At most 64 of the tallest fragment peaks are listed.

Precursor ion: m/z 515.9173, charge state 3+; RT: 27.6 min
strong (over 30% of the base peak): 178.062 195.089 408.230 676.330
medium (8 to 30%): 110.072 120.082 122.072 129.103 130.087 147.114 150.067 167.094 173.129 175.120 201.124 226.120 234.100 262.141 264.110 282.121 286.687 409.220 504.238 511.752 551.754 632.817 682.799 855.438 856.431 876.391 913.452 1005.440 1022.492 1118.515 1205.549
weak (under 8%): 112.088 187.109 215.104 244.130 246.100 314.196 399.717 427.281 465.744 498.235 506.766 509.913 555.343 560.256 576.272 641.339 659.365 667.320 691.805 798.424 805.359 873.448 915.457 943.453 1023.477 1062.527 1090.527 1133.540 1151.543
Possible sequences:
- GHSLEAEREQFDK: 99%
Elemental formula: C65H100N20O24 | Calculated mass: 1544.7219 Da | Precursor mass error: +5.3 ppm | Intensity explained: 41% | Protein match: Huntingtin-interacting protein 1-related protein (HIP1R, O75146) | Residues: 17-29 | Protein's organism: Homo sapiens
Labelled peaks:
* 147.114 = y1+
* 262.141 = y2+
* 1022.492 = y8+
* 511.752 = y8++
* 1151.543 = y9+
* 576.272 = y9++
* 632.817 = y10++
* 676.330 = y11++
* 195.089 = b2+
* 282.121 = b3+
* 129.103 = y1-H2O+
* 130.087 = y1-NH3+
* 244.130 = y2-H2O+
* 667.320 = y11-H2O++
* 264.110 = b3-H2O+
* 691.805 = b12-NH3++
* 167.094 = a2+
* 509.913 = precursor-H2O+++
* 110.072 = immonium H
* 112.088 = immonium R-NH3
* 120.082 = immonium F

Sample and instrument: The sample was sourced from Homo sapiens. The fragmentation method was HCD.